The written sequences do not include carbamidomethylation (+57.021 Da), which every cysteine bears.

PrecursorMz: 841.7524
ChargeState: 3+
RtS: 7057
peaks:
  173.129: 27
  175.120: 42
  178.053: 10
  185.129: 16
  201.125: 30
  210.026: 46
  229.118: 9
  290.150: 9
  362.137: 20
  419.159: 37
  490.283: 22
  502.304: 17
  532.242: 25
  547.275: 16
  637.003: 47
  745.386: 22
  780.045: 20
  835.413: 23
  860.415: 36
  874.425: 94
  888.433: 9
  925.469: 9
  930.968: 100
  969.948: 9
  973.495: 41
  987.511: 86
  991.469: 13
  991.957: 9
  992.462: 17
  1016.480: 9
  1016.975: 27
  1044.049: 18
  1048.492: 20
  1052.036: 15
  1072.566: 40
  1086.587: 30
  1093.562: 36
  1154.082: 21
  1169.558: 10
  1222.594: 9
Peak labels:
175.120 y1 +R
502.304 y4 +EVV
745.386 y6 +QD
860.415 y7 +D
973.495 y8 +L
1086.587 y9 +L
874.425 y15^2
930.968 y16^2 +I
987.511 y17^2 +L
1044.049 y18^2 +L
1072.566 y19^2 +G
1154.082 y20^2 +Y
362.137 b3-H2O
419.159 b4-H2O
532.242 b5-H2O
173.129 internal IS-CO
201.125 internal IS
229.118 internal LD
Sequences that fit:
#1 ESYGLLISDESDKLLDQDEVVR - 0.99
Monoisotopic mass: 2522.2388 Da
Intensity explained: 64%
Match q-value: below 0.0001
Measured neutral mass: 2522.235 Da
Residues whose order the peaks leave open: E1-S2, S8-K13, Q17-D18, E19-V21

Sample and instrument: Protein digestion was performed with trypsin. The measurements were made on Q Exactive.